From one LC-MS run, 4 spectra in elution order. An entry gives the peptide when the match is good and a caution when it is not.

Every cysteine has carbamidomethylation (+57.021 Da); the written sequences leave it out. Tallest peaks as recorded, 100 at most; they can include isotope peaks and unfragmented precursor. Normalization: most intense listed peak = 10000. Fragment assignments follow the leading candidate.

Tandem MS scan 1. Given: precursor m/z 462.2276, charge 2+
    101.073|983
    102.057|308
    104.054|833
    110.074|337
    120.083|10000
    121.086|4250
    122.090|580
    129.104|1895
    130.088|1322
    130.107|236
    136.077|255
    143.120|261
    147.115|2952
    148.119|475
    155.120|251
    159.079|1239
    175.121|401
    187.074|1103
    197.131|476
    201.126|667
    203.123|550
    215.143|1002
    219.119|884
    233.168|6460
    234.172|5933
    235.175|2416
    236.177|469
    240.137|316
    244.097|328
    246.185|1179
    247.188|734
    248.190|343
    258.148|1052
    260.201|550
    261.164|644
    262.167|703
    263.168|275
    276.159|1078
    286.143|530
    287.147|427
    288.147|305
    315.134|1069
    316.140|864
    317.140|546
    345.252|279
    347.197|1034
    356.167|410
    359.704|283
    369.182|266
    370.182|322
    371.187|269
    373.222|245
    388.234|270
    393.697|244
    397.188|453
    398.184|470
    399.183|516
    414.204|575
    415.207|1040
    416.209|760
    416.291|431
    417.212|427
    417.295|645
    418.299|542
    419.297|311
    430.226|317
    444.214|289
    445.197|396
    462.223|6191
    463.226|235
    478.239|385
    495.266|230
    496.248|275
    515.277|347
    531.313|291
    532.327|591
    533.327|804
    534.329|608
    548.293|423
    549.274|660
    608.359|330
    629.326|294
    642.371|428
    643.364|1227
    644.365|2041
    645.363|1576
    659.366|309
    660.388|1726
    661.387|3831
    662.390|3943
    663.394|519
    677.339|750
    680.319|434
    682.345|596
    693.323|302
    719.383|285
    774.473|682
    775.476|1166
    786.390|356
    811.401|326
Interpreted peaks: y1 +K at 147.115; y2 +E at 276.159; y3 +A at 347.197; y4 +M at 478.239; y5 +A at 549.274; y6 +M at 680.319; y1-H2O at 129.104; y1-NH3 at 130.088; y2-H2O at 258.148; b3-H2O at 356.167; a1 at 102.057; a2 at 215.143; immonium M at 104.054; y1-H2O isotope at 130.107; y1 isotope at 148.119
Candidate peptides:
#1 ELMAMAEK selected as M+1	99%
Modifications: none
Chemical formula: C38H67N9O13S2
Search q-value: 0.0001

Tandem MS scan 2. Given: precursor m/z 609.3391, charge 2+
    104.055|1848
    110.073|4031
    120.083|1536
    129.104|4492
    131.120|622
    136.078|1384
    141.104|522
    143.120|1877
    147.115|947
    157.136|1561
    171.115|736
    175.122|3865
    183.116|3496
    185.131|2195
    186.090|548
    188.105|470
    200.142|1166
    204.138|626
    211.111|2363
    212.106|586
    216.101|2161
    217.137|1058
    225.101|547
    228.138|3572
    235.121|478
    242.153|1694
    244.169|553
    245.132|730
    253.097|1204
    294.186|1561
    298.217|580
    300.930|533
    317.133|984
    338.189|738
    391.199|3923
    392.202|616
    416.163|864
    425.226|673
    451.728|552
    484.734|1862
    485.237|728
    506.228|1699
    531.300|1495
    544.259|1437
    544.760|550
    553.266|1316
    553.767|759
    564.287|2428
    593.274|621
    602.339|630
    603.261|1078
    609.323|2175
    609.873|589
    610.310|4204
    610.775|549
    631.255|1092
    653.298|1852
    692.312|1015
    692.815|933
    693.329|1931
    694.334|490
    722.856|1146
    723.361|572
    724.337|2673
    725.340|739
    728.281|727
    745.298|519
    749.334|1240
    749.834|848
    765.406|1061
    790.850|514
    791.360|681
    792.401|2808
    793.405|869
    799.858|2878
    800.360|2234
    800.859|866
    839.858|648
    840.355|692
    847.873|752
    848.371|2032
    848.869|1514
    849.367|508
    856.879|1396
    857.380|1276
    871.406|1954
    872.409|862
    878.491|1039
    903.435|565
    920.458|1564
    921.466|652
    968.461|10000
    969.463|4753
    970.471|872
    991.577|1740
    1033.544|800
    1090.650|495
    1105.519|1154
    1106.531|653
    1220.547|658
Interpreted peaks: none
Candidate peptides: no reliable match

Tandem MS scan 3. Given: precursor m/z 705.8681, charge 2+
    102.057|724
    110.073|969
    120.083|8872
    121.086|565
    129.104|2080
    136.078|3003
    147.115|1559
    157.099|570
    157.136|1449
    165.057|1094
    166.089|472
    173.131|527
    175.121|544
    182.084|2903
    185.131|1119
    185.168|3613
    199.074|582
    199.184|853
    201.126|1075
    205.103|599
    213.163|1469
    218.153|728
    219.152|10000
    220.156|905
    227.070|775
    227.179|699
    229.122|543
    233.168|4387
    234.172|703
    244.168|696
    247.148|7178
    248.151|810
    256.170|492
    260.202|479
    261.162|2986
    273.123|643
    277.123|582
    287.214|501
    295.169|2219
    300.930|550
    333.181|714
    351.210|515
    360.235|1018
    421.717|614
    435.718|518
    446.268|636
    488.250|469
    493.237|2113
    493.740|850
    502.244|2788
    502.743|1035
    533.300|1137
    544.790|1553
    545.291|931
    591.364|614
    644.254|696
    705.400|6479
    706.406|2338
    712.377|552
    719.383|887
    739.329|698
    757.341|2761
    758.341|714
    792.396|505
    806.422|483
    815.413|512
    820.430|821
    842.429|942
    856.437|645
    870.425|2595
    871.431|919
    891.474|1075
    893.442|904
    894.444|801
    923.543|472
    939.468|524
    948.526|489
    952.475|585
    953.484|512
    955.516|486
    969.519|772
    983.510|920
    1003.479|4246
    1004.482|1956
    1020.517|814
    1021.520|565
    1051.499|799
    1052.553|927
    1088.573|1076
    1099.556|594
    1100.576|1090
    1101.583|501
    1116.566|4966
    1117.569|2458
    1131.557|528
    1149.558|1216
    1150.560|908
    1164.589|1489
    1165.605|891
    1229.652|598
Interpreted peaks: y1 +Y at 182.084; y2 +L at 295.169; y10 at 1051.499; y11 +L at 1164.589; b2 +FV at 247.148; b3 +L at 360.235; b9 at 856.437; b10 +M(+15.99) at 1003.479; b10++ at 502.244; b11 +L at 1116.566; b12 +L at 1229.652; b10-H2O++ at 493.237; a2 at 219.152; a11 at 1088.573; internal LS-CO at 173.131; internal VL-CO at 185.168; internal LL-CO at 199.184; internal LS at 201.126; internal VL at 213.163; internal LL at 227.179; immonium H at 110.073; immonium F at 120.083; immonium Y at 136.078; immonium F isotope at 121.086; a2 isotope at 220.156; b2 isotope at 248.151; b10-H2O++ isotope at 493.740; b10++ isotope at 502.743; b10 isotope at 1004.482; b11 isotope at 1117.569
Candidate peptides:
#1 FVLSAGHGSM(+15.99)LLY	98%
Modifications: oxidation on M10
Chemical formula: C65H99N15O18S
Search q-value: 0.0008

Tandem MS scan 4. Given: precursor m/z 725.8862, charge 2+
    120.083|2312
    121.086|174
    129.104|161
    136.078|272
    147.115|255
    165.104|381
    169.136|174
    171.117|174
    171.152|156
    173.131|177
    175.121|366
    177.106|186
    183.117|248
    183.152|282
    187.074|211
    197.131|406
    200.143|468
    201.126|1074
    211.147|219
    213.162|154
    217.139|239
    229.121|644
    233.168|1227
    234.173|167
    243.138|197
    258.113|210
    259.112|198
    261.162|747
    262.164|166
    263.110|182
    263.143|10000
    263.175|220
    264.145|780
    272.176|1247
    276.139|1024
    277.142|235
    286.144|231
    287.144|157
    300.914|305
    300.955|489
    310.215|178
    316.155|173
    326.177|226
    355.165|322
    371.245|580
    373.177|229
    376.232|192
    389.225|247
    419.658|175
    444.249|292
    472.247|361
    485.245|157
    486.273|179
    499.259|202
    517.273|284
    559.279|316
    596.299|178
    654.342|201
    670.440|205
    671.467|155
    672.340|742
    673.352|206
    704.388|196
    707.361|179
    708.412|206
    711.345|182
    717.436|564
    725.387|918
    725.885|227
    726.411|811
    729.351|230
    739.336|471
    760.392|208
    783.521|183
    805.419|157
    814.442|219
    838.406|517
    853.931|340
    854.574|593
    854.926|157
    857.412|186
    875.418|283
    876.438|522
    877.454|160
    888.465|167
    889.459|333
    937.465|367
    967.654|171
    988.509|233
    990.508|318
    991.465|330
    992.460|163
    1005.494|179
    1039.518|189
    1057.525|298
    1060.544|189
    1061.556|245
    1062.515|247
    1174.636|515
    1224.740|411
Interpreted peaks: y2 +PF at 263.143; y3 +L at 376.232; b2 +DL at 229.121; b3 +S at 316.155; b4 +G at 373.177; b5 +V at 472.247; b6 +S at 559.279; b9 +STQ at 875.418; b10 +I at 988.509; b4-H2O at 355.165; b8-H2O at 729.351; b9-H2O at 857.412; b11-H2O at 1057.525; a2 at 201.126; a5 at 444.249; parent++ at 725.885; internal LP-CO at 183.152; internal LP at 211.147; immonium F at 120.083; immonium F isotope at 121.086; y2 isotope at 264.145
Candidate peptides:
#1 DLSGVSSTQISLPF	99%
Modifications: none
Chemical formula: C64H103N15O23
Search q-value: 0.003

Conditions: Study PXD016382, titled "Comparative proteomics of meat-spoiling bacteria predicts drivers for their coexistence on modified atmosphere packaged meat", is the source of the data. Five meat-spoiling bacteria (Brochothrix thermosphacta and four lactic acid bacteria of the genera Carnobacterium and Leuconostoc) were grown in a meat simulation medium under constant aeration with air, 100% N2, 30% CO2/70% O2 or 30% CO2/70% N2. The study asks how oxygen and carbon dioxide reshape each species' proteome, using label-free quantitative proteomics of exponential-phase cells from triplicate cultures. Recorded for this sample: material: bacterial cells; medium: meat simulation medium; time: exponential growth phase. Enzyme used for proteolysis: trypsin. Instrument: Q Exactive HF-X; fragmentation: HCD.